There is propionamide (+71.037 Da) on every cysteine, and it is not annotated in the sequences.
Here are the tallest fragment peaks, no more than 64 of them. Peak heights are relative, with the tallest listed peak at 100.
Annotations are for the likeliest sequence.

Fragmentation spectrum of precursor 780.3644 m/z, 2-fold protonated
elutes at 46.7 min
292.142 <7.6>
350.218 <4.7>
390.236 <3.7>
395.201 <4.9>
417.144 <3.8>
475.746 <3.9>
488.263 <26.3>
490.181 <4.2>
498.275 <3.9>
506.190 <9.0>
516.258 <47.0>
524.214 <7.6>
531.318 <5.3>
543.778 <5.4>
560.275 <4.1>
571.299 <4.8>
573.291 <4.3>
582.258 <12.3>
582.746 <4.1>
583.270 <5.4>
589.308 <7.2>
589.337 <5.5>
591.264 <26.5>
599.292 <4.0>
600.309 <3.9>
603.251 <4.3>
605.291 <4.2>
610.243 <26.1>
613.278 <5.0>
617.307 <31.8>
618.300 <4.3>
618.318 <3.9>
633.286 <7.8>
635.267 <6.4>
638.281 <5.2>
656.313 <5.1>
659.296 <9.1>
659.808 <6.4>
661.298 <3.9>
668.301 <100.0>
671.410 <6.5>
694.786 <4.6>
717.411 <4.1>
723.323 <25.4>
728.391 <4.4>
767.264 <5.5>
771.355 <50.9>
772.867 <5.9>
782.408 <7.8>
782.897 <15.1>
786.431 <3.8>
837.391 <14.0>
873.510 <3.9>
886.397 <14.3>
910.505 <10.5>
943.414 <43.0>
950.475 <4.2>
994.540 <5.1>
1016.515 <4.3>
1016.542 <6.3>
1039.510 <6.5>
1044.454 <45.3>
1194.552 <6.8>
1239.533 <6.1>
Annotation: 610.243 is y4, 723.323 is y5 +L, 886.397 is y6 +Y, 943.414 is y7 +G, 1044.454 is y8 +T, 591.264 is y9^2 +H, 668.301 is y11^2 +PG, 516.258 is b5, 617.307 is b6 +T, 837.391 is b8 +GY, 950.475 is b9 +L, 475.746 is b9^2, 506.190 is y3-NH3, 582.258 is y9-H2O^2, 582.746 is y9-NH3^2, 659.296 is y11-H2O^2, 599.292 is b6-H2O, 656.313 is b7-H2O, 488.263 is a5, 589.308 is a6, 771.355 is prec-H2O^2, 292.142 is internal PGH, 613.278 is internal PGHTGY
ID: [Glu->pyro-Glu]-ELPGHTGYLSCCR (fair, 70%)
Observed mass: 1558.714 Da

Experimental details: The sample originates from Homo sapiens. Recorded for this sample: material: cerebral cortex; clinical group: chronic traumatic encephalopathy; extract: sarkosyl-insoluble fraction. The proteins underwent trypsin digestion. Measurements were performed with timsTOF Pro as the instrument.